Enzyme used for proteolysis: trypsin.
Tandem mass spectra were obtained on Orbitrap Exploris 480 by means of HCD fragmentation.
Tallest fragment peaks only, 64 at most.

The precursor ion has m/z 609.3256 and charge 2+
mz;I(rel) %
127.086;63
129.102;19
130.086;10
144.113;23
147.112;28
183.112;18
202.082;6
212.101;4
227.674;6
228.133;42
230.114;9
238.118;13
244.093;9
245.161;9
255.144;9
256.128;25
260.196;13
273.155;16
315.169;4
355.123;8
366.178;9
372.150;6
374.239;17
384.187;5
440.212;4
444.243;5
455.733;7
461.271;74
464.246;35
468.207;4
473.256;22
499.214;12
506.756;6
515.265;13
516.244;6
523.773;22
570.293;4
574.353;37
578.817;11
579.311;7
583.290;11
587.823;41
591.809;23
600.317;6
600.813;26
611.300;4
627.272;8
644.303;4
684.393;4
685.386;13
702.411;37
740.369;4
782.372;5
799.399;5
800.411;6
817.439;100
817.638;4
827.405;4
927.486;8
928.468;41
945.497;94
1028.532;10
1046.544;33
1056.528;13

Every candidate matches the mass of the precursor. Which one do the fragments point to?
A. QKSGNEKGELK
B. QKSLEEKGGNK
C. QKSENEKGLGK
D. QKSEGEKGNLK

A, which is QKSGNEKGELK.

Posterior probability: 95%
What each peak is: 129.102: y1-H2O; 130.086: y1-NH3; 147.112: y1; 255.144: int(KSG-H2O); 260.196: y2; 273.155: int(KSG); 384.187: b4-NH3; 574.353: y5; 600.317: prec-H2O++; 600.813: prec-NH3++; 627.272: b6-NH3; 644.303: b6; 685.386: y6-H2O; 800.411: y7-NH3; 817.439: y7